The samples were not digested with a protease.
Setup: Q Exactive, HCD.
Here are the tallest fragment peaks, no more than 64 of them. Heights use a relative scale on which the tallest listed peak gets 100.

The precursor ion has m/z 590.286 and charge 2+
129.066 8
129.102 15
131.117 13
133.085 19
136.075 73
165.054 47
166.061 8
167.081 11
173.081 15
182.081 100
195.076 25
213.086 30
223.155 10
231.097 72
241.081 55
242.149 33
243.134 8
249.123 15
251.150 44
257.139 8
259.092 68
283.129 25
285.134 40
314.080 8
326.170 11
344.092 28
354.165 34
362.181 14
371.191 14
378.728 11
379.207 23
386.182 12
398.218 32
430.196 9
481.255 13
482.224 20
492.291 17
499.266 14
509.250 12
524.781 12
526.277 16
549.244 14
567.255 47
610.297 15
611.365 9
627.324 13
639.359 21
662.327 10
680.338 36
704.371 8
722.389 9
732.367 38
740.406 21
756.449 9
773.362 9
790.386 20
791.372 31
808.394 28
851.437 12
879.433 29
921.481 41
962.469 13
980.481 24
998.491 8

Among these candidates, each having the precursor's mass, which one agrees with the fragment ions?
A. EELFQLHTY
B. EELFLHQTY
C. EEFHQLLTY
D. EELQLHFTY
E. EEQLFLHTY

The answer is D. b and y ions matched to peaks: 6 for A, 6 for B, 5 for C, 9 for D and 6 for E.

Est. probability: 99%
Peak identities: immonium Y = 136.075, y1 = 182.081, int(LH-CO) = 223.155, a2 = 231.097, b2-H2O = 241.081, int(LQ) = 242.149, int(EL) = 243.134, int(FT) = 249.123, int(LH) = 251.150, int(HF-CO) = 257.139, b2 = 259.092, y2 = 283.129, int(HF) = 285.134, b3-H2O = 354.165, int(ELQ) = 371.191, int(QLH) = 379.207, int(HFT) = 386.182, int(LHF) = 398.218, y3 = 430.196, b4-H2O = 482.224, int(LQLH) = 492.291, int(LHFT) = 499.266, int(QLHF) = 526.277, y4-H2O = 549.244, y4 = 567.255, y5-H2O = 662.327, y5 = 680.338, b6-H2O = 732.367, y6-H2O = 790.386, y6-NH3 = 791.372, y6 = 808.394, b7-H2O = 879.433, y7 = 921.481, b8-H2O = 980.481, b8 = 998.491